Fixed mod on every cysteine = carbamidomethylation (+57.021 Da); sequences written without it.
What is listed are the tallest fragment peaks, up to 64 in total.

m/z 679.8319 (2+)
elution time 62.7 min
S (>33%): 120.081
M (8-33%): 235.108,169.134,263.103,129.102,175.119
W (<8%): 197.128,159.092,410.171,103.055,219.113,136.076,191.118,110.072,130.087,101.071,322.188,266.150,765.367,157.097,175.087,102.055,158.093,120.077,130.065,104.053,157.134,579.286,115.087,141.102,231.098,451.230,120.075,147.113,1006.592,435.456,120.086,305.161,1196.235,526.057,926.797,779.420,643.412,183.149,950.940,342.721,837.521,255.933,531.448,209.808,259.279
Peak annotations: 175.119 -> y1 | 322.188 -> y2 | 451.230 -> y3 | 579.286 -> y4 | 765.367 -> y5 | 263.103 -> b2 | 410.171 -> b3 | 158.093 -> y1-17 | 305.161 -> y2-17 | 235.108 -> a2 | 191.118 -> int. FA-28 | 219.113 -> int. FA | 101.071 -> Imm-Q | 102.055 -> Imm-E | 120.081 -> Imm-F | 159.092 -> Imm-W
Proposed sequence: DFFALWQEFR (99%)
Mods: none
Calculated mass: 1357.6455 Da
Cleavages seen: 7 of 9
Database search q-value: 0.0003
Measured neutral mass: 1357.649 Da
Order taken from the database: D1-F2, A4-L5

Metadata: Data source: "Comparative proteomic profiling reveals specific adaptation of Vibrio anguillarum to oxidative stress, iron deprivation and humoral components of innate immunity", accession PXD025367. Source organism: Vibrio anguillarum. Digest: trypsin. Mass spectrometer Q Exactive, fragmentation HCD.